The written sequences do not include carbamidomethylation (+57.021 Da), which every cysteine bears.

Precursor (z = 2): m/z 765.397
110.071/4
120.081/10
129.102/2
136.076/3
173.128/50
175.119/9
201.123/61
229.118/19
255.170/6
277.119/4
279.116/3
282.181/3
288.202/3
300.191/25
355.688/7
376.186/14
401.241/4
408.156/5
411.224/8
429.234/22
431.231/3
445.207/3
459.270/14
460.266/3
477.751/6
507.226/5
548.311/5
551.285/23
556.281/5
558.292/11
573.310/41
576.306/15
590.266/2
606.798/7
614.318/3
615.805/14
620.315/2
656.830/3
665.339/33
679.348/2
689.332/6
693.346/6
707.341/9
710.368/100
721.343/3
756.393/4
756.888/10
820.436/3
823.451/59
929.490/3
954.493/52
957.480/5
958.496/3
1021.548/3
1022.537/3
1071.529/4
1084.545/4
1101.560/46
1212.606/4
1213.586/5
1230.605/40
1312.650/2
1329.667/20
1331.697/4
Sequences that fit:
#1 SIVEFMIHNGNLR, probability 99%
Modified residues: none; Chemical formula: C67H108N20O19S; Explained intensity: 94%; Species: Homo sapiens; Observed mass: 1528.779 Da; Stretches of unproven order: S1-I2, G10-N11
Fragment ions:
110.071 H immonium
120.081 F immonium
173.128 a2+
175.119 y1+
201.123 b2+
229.118 internal-VE
277.119 internal-EF
279.116 internal-FM
282.181 b3-H2O+
288.202 y2+
300.191 b3+
355.688 y6++
376.186 internal-VEF
401.241 a4+
408.156 internal-EFM
411.224 b4-H2O+
429.234 b4+
459.270 y4+
477.751 y8++
507.226 internal-VEFM
548.311 a5+
551.285 y9++
556.281 y5-NH3+
558.292 b5-H2O+
573.310 y5+
576.306 b5+
606.798 y10-H2O++
615.805 y10++
656.830 y11-NH3++
665.339 y11++
679.348 a6+
689.332 b6-H2O+
693.346 y6-NH3+
707.341 b6+
710.368 y6+
756.393 precursor-H2O++
756.888 precursor-NH3++
823.451 y7+
929.490 a8+
954.493 y8+
957.480 b8+
1071.529 b9+
1101.560 y9+
1213.586 y10-NH3+
1230.605 y10+
1312.650 y11-NH3+
1329.667 y11+

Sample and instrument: Source species: Homo sapiens. Which fragmentation method? HCD.